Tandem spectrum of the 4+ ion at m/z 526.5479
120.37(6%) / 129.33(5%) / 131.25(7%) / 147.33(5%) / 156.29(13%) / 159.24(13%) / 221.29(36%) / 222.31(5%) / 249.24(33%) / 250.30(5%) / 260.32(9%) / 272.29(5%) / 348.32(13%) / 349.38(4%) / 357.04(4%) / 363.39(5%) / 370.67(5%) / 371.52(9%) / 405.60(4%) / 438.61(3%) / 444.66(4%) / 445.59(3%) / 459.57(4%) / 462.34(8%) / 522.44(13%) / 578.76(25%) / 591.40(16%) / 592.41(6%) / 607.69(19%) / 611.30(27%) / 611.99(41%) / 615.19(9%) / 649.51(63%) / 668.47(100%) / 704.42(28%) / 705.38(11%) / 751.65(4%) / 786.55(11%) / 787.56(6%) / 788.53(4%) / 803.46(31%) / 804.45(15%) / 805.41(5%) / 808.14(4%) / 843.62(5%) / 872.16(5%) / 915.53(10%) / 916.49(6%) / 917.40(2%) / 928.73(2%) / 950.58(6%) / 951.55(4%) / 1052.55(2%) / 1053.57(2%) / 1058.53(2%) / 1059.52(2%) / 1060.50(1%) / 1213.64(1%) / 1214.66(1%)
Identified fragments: 668.47 (y18+++) | 649.51 (y17+++) | 611.30 (y11++) | 578.76 (y15+++) | 522.44 (precursor-H2O++++) | 786.55 (y7) | 915.53 (y8) | 260.32 (y2) | 371.52 (b4) | 787.56 (y7 M+1) | 916.49 (y8 M+1) | 147.33 (y1) | 272.29 (b3) | 129.33 (y1-H2O) | 1052.55 (y9) | 1053.57 (y9 M+1)
Candidate: TGLVLRGWPAHEGDILQIK (0.99)
PTMs: none; Molecular formula: C96H155N27O26; Monoisotopic mass: 2102.1637 Da; Mass error: -0.6 ppm; Matched intensity: 43%; Cleavages seen: 10 of 18; Protein: WD repeat-containing protein 81 (Wdr81, Q5ND34); Order taken from the database: L5-W8, P9-A10, G13-Q17

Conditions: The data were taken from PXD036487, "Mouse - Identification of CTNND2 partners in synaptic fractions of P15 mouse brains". The sample comes from Mus musculus. Conditions of this sample: strain: Swiss; material: brain synaptic membrane fraction; time: postnatal day 15. Protease for the digest: trypsin. Fragmentation: HCD; instrument: Orbitrap Fusion. Fragment m/z values are accurate only to about 0.5.